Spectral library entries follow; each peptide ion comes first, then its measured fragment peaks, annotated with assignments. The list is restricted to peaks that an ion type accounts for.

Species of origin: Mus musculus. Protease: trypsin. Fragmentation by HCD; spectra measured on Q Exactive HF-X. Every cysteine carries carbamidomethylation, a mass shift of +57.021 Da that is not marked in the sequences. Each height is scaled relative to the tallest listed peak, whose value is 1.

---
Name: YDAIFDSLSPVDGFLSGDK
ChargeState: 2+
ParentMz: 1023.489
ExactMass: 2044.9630
peakList:
  120.081: 0.159  # F immonium
  136.076: 0.190  # Y immonium
  147.113: 0.061  # y1
  279.097: 0.323  # b2
  300.156: 0.094  # int. DAI
  319.162: 0.098  # y3
  350.135: 1.000  # b3
  406.194: 0.184  # y4
  435.224: 0.250  # a4
  447.225: 0.108  # int. DAIF
  463.219: 0.210  # b4
  519.276: 0.149  # y5
  723.367: 0.324  # y7
  794.340: 0.068  # b7-H2O
  812.348: 0.087  # b7
  838.395: 0.145  # y8
  1034.513: 0.868  # y10
  1121.549: 0.760  # y11
  1321.671: 0.230  # y13
  1436.683: 0.218  # y14
  1583.766: 0.278  # y15
How sure: near certain, 99%

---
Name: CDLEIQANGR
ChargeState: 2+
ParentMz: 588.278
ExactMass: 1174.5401
peakList:
  112.087: 0.145  # R-NH3 immonium
  133.043: 0.169  # a1
  175.119: 1.000  # y1
  232.140: 0.069  # y2
  248.070: 0.063  # a2
  276.065: 0.629  # b2
  389.149: 0.341  # b3
  417.224: 0.224  # y4
  518.193: 0.179  # b4
  545.278: 0.464  # y5
  658.365: 0.498  # y6
  787.404: 0.440  # y7
  900.489: 0.510  # y8
How sure: near certain, 99%

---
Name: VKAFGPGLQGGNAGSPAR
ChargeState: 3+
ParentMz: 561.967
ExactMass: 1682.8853
peakList:
  101.071: 0.336  # Q immonium
  120.081: 0.909  # F immonium
  175.119: 0.299  # y1
  216.098: 0.202  # int. AGS
  228.170: 0.150  # b2
  343.209: 0.350  # y3
  430.245: 0.183  # y4
  487.263: 1.000  # y5
  558.300: 0.453  # y6
  591.310: 0.132  # y13²⁺
  657.376: 0.201  # b7
  672.332: 0.272  # y7
  729.364: 0.212  # y8
  769.361: 0.191  # y9-NH3
  770.468: 0.133  # b8
  786.387: 0.754  # y9
  897.421: 0.131  # y10-NH3
  914.443: 0.165  # y10
How sure: near certain, 99%

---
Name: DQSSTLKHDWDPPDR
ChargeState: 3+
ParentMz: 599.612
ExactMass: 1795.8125
peakList:
  175.119: 0.142  # y1
  216.098: 0.049  # a2
  226.083: 0.054  # b2-H2O
  227.067: 0.119  # b2-NH3
  242.630: 0.081  # y4²⁺
  244.093: 0.286  # b2
  466.242: 0.048  # y4-H2O
  484.252: 1.000  # y4
  506.738: 0.039  # b9²⁺
  519.224: 0.041  # y8²⁺
  554.197: 0.050  # int. HDWD
  590.768: 0.049  # b10-H2O²⁺
  657.293: 0.072  # b11²⁺
  690.337: 0.036  # y11²⁺
  733.854: 0.062  # y12²⁺
  777.372: 0.192  # y13²⁺
  785.362: 0.034  # y6
  900.378: 0.037  # y7
  1037.441: 0.058  # y8
How sure: near certain, 99%